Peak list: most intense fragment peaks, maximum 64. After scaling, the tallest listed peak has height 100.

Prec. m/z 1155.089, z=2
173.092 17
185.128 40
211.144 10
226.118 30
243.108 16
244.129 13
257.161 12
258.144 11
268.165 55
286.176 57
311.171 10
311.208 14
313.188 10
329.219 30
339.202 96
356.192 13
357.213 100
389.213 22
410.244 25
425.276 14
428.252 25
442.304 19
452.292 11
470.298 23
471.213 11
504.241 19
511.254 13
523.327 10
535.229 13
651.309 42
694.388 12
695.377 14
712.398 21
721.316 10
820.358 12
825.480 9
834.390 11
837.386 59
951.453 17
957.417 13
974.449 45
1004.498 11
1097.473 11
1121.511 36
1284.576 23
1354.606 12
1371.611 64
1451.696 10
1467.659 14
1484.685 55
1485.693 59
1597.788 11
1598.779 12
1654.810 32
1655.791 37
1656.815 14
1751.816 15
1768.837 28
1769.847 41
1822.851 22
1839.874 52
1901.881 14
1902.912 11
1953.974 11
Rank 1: IATAIANGIISYFHWFDNQK
Probability correct: 99%
Mods: none | Explained intensity: 82% | Cleavages seen: 16 of 19
Peak annotations: internal AT = 173.092, b2 = 185.128, internal ATA-H2O = 226.118, internal NQ = 243.108, internal ATA = 244.129, y2-H2O = 257.161, y2-NH3 = 258.144, b3-H2O = 268.165, b3 = 286.176, a4 = 329.219, b4-H2O = 339.202, internal IANG = 356.192, b4 = 357.213, y3 = 389.213, a5 = 442.304, b5 = 470.298, internal FHW = 471.213, y4 = 504.241, internal ISYF = 511.254, b6-H2O = 523.327, internal SYFH = 535.229, y5 = 651.309, b8-H2O = 694.388, b8-NH3 = 695.377, b8 = 712.398, y6-NH3 = 820.358, b9 = 825.480, y6 = 837.386, y7-NH3 = 957.417, y7 = 974.449, y8 = 1121.511, y9 = 1284.576, y10 = 1371.611, y11-NH3 = 1467.659, y11 = 1484.685, y11 M+1 = 1485.693, y12 = 1597.788, y12 M+1 = 1598.779, y13 = 1654.810, y14-NH3 = 1751.816, y14 = 1768.837, y14 M+1 = 1769.847, y15-NH3 = 1822.851, y15 = 1839.874

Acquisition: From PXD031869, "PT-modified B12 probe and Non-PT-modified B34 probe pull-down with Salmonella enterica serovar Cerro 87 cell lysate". The sample under study is from Salmonella enterica subsp. enterica serovar Cerro. Recorded for this sample: strain: Cerro 87; material: cell lysate pull-down; medium: LB; treatment: PT-modified DNA probe B12 pull-down. The peptides come from proteins digested with trypsin. Acquired on Q Exactive.